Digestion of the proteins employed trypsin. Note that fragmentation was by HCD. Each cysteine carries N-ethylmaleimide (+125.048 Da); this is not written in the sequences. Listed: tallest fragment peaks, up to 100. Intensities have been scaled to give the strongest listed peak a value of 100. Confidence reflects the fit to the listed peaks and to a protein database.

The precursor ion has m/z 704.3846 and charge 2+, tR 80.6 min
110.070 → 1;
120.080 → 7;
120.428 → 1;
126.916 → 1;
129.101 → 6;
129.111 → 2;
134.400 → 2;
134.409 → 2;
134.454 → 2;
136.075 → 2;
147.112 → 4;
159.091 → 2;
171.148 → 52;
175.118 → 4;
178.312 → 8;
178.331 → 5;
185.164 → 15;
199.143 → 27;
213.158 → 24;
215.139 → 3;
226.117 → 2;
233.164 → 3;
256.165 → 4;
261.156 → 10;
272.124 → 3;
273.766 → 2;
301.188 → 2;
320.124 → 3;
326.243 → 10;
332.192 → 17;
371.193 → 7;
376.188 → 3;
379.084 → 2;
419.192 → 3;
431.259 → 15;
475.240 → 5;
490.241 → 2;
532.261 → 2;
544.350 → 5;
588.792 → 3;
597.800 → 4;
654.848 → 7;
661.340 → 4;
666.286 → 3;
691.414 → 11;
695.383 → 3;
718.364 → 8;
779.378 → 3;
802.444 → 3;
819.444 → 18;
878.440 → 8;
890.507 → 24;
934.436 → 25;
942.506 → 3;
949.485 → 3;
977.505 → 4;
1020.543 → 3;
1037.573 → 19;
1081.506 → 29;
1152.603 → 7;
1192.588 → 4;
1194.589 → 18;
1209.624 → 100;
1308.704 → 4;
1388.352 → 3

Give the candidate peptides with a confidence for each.
1. VVGDFAQFLVANK (prob. 99%)

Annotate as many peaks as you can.
147.112,y_1
261.156,y_2
332.192,y_3
431.259,y_4
544.350,y_5
691.414,y_6
890.507,y_8
1037.573,y_9
1152.603,y_10
1209.624,y_11
1308.704,y_12
654.848,y_12^2
199.143,b_2
256.165,b_3
371.193,b_4
977.505,b_9
129.101,y_1-H2O
802.444,y_7-NH3
1020.543,y_9-NH3
1192.588,y_11-NH3
171.148,a_2
695.383,prec-H2O^2
185.164,internal-LV-CO
213.158,internal-LV
272.124,internal-VGD
320.124,internal-GDF
419.192,internal-VGDF
120.080,Imm-F

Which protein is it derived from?
Pyruvate carboxylase (RHTO0S_04e00980g, A0A061ANB3, Rhodotorula toruloides), residues 923 to 935; it is shared, with other genes numbering 2.